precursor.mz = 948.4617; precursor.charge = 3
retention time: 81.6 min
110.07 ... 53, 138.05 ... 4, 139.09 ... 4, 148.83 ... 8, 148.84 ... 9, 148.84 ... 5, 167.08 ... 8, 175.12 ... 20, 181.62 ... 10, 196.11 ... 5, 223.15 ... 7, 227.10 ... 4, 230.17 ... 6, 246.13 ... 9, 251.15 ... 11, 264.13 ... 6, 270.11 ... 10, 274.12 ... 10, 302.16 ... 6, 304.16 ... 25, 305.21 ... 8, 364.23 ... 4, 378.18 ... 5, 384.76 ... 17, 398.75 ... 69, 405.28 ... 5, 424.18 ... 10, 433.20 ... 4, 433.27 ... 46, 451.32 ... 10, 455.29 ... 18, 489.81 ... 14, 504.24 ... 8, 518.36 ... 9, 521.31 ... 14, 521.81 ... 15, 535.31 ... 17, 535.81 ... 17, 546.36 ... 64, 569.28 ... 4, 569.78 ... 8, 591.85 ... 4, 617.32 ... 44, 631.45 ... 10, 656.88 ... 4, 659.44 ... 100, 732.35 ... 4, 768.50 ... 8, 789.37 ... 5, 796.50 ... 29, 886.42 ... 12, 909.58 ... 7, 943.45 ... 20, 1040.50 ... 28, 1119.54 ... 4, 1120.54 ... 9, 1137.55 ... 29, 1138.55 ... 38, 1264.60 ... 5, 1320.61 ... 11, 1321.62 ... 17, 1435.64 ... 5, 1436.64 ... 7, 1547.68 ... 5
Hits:
* (+304.21)-QLLHLC(+57.02)LQDGGS(+79.97)PPGPGDLAEER	secure, 99%
Formula: C112[13C]7H193N32[15N]2O42PS; Precursor error: -0.4 ppm; Matched intensity: 82%; Bond coverage: 18 of 22; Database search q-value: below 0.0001; Taxon: Homo sapiens; Measured neutral mass: 2842.363 Da
Fragment ions: 175.12 y1 +R, 304.16 y2 +E, 433.20 y3 +E, 504.24 y4 +A, 617.32 y5 +L, 732.35 y6 +D, 789.37 y7 +G, 886.42 y8 +P, 943.45 y9 +G, 1040.50 y10 +P, 1137.55 y11 +P, 569.28 y11(2+), 433.27 b1 +(+304.21)-Q, 546.36 b2 +L, 659.44 b3 +L, 796.50 b4 +H, 398.75 b4(2+), 909.58 b5 +L, 455.29 b5(2+), 535.31 b6(2+) +C(+57.02), 591.85 b7(2+) +L, 1119.54 y11-18, 1320.61 y14-98, 1435.64 y15-98, 405.28 a1, 518.36 a2, 631.45 a3, 768.50 a4, 223.15 LH-28 internal, 246.13 LC(+57.02)-28 internal, 251.15 LH internal, 270.11 PGD internal, 274.12 LC(+57.02) internal, 364.23 LLH internal, 424.18 PGPGD internal, 110.07 immonium H, 305.21 cleaved tag, 535.81 b6(2+) isotope, 1138.55 y11 isotope, 1321.62 y14-98 isotope, 1436.64 y15-98 isotope

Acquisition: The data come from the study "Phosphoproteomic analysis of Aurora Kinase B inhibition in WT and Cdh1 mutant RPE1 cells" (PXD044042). Sample origin: Homo sapiens. Sample conditions: strain: RPE1; material: cells; tmt mix: wild type and Cdh1 mutant, barasertib and untreated. Enzyme used for proteolysis: trypsin. Which instrument and fragmentation? Orbitrap Eclipse and HCD.